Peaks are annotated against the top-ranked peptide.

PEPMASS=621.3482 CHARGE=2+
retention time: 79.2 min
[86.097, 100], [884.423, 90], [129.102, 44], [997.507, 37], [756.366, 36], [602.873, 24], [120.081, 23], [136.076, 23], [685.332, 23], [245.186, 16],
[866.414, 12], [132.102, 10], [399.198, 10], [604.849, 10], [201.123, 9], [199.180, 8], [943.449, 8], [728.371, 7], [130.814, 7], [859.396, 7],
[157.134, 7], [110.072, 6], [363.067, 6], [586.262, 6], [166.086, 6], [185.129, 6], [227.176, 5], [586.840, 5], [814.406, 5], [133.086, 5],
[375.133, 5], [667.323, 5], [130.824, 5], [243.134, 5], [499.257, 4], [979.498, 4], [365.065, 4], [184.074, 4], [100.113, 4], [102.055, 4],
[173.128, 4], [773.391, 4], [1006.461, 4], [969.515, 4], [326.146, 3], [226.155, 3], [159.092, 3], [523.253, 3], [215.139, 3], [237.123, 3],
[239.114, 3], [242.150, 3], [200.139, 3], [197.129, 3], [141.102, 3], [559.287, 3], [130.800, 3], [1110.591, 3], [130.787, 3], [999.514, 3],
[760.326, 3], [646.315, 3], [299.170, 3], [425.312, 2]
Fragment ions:
132.10,y1 +L
245.19,y2 +L
239.11,b2 +TH
326.15,b3 +S
586.26,b5 +PY
685.33,b6 +V
756.37,b7 +A
884.42,b8 +Q
997.51,b9 +I
499.26,b9++
1110.59,b10 +L
227.18,y2-H2O
667.32,b6-H2O
866.41,b8-H2O
979.50,b9-H2O
728.37,a7
969.52,a9
242.15,internal QI
299.17,internal VAQ
559.29,internal PYVAQ
86.10,immonium L/I
110.07,immonium H
136.08,immonium Y
Sequence: THSPYVAQILL
Assignment confidence: 99%
Modified residues: none
Elemental formula: C58H92N14O16
Precursor mass error: +0.2 ppm
Matched intensity: 60%
Bonds covered: 8 of 10
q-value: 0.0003
Residues the ladder does not order: T1-H2, P4-Y5

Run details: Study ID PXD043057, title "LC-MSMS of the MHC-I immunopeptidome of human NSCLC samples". Origin (species): Homo sapiens. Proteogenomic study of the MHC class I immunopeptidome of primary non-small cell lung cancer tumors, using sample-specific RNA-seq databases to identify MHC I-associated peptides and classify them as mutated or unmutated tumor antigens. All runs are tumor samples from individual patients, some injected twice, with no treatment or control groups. Experimental condition: material: lung tumor tissue; clinical group: non-small cell lung carcinoma; extract: MHC class I immunoprecipitation (W6/32), eluted peptides. No protease was added before measurement. The measurements were made on orbitrap.